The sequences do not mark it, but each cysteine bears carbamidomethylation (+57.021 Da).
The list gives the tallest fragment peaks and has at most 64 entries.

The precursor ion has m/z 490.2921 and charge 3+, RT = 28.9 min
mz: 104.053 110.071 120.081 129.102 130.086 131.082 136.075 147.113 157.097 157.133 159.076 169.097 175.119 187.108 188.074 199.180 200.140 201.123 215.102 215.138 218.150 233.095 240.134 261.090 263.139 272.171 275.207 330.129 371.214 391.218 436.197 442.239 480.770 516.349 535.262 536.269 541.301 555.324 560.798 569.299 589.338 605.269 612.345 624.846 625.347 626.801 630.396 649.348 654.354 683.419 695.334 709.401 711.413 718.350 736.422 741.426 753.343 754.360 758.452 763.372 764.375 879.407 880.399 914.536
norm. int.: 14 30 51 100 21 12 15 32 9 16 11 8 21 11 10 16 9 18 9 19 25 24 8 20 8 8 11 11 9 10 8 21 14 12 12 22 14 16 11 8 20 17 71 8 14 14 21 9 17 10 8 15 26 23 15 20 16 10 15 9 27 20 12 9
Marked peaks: y1+ +K 147.11; y2+ +K 275.21; y4+ +LQ 516.35; y5+ +N 630.40; y6+ +Q 758.45; y8+ +GV 914.54; b4+ 442.24; b5+ +I 555.32; b6+ +G 612.35; b7+ +V 711.41; y1-H2O+ 129.10; y1-NH3+ 130.09; y6-NH3+ 741.43; y6-NH3++ 371.21; a7+ 683.42
Suggested sequence: GRDLIGVQNLQKK
Reliability: 0.99
Elemental formula: C63H113N21O19
Explained intensity: 35%
Bonds covered: 8 of 12
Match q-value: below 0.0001
Looks chimeric with: VDDIVCTR, charge 2, m/z 489.24; its peaks: y1+ 175.12; b2+ 215.10; b3+ 330.13; y3+ 436.20; y4+ 535.26; y6+ 763.37

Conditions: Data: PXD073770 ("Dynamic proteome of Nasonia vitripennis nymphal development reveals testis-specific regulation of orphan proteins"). This sample is of Nasonia vitripennis origin. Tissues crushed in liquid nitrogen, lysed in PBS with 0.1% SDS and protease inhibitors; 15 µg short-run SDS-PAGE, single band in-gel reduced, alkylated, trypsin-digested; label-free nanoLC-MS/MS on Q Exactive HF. Proteolysis was carried out with trypsin. Acquisition instrument: Q Exactive HF.